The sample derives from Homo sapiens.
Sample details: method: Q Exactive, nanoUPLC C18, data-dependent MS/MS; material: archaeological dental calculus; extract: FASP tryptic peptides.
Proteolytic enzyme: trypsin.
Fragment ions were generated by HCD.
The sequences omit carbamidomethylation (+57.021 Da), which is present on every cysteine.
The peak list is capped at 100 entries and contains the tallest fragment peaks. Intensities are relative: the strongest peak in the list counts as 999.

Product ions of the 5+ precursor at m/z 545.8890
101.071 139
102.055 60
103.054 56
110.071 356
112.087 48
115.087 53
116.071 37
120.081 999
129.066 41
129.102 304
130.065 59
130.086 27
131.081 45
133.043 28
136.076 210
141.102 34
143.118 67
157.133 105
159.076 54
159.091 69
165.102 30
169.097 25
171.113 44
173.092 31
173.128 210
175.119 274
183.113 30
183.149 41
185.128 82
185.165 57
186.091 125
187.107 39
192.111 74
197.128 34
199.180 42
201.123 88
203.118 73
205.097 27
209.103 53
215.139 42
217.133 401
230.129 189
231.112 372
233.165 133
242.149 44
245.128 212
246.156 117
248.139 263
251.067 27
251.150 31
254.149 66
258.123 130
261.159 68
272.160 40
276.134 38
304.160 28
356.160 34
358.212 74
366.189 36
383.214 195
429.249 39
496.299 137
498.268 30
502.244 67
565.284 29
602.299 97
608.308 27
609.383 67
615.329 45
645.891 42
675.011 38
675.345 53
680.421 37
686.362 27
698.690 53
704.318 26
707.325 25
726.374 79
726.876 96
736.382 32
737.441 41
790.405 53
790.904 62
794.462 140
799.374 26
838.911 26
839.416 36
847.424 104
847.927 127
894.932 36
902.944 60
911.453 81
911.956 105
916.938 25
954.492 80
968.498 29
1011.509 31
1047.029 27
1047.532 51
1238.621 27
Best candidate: QFPFLASIQNQGRHFCGGALIHAR - 99%
Modifications: only the fixed ones
Chemical formula: C122H185N39O31S
Calculated mass: 2724.3819 Da
Precursor error: +9.8 ppm
Bonds covered: 17 of 23
Protein: Azurocidin (AZU1, P20160)
Stretches of unproven order: Q1-F2, P3-L5, S7-I8, G12-R13, H14-F15
Peaks accounted for:
  101.071 a1+
  110.071 immonium H
  112.087 immonium R-NH3
  120.081 immonium F
  129.066 GA internal
  131.081 AS-CO internal
  133.043 immonium C(cam)
  157.133 LA-CO internal
  159.076 AS internal
  173.128 SI-CO internal
  175.119 y1+
  183.113 SI-H2O internal
  185.128 LA internal
  192.111 y3++
  201.123 SI internal
  209.103 HA internal
  217.133 FP-CO internal
  233.165 FL-CO internal
  242.149 IQ internal
  245.128 FP internal
  246.156 y2+
  248.139 a2+
  251.150 IH internal
  254.149 LAS-H2O internal
  258.123 b2-H2O+
  261.159 FL internal
  272.160 LAS internal
  276.134 b2+
  356.160 b3-NH3+
  358.212 PFL internal
  366.189 y3-NH3+
  383.214 y3+
  429.249 PFLA internal
  496.299 y4+
  502.244 b4-H2O+
  565.284 y15+++
  609.383 y5+
  615.329 b5-H2O+
  680.421 y6+
  686.362 b6-H2O+
  726.374 y13++
  726.876 y13++ 13C
  737.441 y7+
  790.405 y14++
  790.904 y14++ 13C
  794.462 y8+
  838.911 y15-NH3++
  839.416 y15-NH3++ 13C
  847.424 y15++
  847.927 y15++ 13C
  902.944 y16-NH3++
  911.453 y16++
  911.956 y16++ 13C
  954.492 y9+
  1011.509 y18++
  1047.029 y19++
  1047.532 y19++ 13C
  1238.621 y11+